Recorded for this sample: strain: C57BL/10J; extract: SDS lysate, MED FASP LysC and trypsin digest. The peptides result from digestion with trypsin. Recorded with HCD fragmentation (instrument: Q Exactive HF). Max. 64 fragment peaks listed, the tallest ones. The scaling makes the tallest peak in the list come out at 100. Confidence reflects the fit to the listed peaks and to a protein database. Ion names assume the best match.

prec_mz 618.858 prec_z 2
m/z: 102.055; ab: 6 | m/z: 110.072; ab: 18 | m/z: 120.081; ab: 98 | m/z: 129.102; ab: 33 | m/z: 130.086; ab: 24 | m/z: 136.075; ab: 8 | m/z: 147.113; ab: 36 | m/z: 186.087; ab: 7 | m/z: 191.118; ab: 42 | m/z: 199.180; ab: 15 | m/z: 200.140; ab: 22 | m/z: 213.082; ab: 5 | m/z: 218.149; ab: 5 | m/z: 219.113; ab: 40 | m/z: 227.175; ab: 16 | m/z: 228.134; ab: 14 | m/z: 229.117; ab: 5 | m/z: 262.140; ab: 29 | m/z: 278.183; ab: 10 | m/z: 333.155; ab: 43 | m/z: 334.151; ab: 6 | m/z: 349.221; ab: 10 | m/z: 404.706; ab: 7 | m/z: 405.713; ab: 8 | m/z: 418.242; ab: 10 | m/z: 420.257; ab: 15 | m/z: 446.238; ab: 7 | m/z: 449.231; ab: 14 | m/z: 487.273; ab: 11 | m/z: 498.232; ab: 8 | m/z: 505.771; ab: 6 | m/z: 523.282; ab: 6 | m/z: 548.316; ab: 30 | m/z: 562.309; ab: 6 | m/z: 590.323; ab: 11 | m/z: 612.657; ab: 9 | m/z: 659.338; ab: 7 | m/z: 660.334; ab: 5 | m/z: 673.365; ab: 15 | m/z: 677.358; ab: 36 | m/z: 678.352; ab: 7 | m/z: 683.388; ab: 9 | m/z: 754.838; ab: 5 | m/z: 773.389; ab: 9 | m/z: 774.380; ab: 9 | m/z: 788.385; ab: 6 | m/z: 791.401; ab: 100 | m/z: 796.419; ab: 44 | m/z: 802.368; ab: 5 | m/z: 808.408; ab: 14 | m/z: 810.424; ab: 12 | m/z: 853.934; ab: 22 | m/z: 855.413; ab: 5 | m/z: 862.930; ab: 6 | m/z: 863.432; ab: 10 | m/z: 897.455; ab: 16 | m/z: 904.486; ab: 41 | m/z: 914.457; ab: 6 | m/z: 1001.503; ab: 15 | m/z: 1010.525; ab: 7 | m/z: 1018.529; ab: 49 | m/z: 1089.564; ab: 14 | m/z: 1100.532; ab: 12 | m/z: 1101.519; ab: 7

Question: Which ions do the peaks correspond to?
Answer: 147.11 is y1, 218.15 is y2, 673.37 is y7, 810.42 is y8, 405.71 is y8²⁺, 897.46 is y9, 449.23 is y9²⁺, 1010.53 is y10, 505.77 is y10²⁺, 562.31 is y11²⁺, 227.18 is b2, 129.10 is y1-H2O, 130.09 is y1-NH3, 200.14 is y2-H2O, 199.18 is a2, 110.07 is Imm-H

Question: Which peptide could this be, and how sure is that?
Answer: LLLSHGANVNAK
Confidence in the match: confident, 99%

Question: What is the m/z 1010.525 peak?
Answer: The peak at m/z 1010.525 comes from y10, that is, the last 10 residues (LSHGANVNAK), charge 1+.

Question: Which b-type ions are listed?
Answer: b2.